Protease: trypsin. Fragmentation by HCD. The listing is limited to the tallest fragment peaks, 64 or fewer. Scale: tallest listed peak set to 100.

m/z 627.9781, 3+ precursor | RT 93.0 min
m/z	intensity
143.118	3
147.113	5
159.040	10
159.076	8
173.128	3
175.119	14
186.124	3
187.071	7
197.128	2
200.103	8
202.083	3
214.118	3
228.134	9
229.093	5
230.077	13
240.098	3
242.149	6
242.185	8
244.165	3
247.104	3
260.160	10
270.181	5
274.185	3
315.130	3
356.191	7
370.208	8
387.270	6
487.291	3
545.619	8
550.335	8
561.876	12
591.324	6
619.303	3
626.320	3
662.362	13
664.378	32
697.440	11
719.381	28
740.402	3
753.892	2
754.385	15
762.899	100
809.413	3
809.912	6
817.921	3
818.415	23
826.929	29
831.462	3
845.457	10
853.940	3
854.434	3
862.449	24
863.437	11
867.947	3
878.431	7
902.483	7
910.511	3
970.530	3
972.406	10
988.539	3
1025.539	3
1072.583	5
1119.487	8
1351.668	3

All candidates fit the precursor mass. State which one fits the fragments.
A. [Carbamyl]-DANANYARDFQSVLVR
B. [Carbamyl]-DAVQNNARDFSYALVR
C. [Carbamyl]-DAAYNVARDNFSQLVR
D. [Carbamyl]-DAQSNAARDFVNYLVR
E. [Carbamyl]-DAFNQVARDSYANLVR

Answer: D
Matching b and y ions: 7 for A, 7 for B, 7 for C, 17 for D and 7 for E.

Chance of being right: 99%
Fragment matches: b1 (159.040) | y1 (175.119) | int(VN-CO) (186.124) | int(AQ) (200.103) | a2 (202.083) | int(VN) (214.118) | b2 (230.077) | y2 (274.185) | y3 (387.270) | y4 (550.335) | y9 2+ (591.324) | y11 2+ (662.362) | y5 (664.378) | y12 2+ (719.381) | y13-H2O 2+ (753.892) | y13-NH3 2+ (754.385) | y13 2+ (762.899) | y14-H2O 2+ (817.921) | y14-NH3 2+ (818.415) | y14 2+ (826.929) | y15-NH3 2+ (853.940) | y15-NH3 2+ isotope (854.434) | y15 2+ (862.449) | y7 (910.511) | b9 (972.406) | y8 (1025.539) | b10 (1119.487)